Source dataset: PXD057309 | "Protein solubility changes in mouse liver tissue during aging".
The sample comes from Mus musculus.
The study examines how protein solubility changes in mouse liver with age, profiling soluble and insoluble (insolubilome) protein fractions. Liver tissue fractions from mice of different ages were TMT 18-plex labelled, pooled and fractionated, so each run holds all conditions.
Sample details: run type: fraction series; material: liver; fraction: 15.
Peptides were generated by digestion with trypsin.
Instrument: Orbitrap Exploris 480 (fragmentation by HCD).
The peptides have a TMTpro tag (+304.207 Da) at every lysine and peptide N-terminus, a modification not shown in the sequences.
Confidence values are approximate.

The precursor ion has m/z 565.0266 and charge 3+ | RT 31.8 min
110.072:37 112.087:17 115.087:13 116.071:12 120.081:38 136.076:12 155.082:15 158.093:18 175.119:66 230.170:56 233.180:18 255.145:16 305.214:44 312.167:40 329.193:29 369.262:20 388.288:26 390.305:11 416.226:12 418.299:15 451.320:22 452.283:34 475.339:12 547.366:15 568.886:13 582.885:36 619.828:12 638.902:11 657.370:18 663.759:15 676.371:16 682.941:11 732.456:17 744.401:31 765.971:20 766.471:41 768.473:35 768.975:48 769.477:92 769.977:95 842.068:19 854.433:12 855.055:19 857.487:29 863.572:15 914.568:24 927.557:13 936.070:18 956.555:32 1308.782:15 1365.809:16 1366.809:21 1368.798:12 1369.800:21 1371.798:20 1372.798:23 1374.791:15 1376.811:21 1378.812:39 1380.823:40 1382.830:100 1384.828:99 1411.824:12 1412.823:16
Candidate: KVLSGALSPGR - almost certain
Modifications: only the fixed ones
Elemental formula: C63[13C]14H135N17[15N]4O20
Calculated monoisotopic mass: 1692.0543 Da
Explained intensity: 24%
Bond coverage: 9 of 10
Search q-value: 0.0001
Protein: Methylmalonic aciduria type A homolog, mitochondrial (Mmaa, Q8C7H1)
Residues: 392-402
Species: Mus musculus
Observed mass: 1692.058 Da
Marked peaks:
- 112.087: imm R-NH3
- 158.093: y1-NH3
- 175.119: y1
- 305.214: tag ion
- 312.167: y3-NH3
- 329.193: y3
- 369.262: b1 2+
- 416.226: y4
- 475.339: b3 2+
- 547.366: b5 2+
- 582.885: b6 2+
- 657.370: y7
- 682.941: b8 2+
- 744.401: y8
- 857.487: y9
- 956.555: y10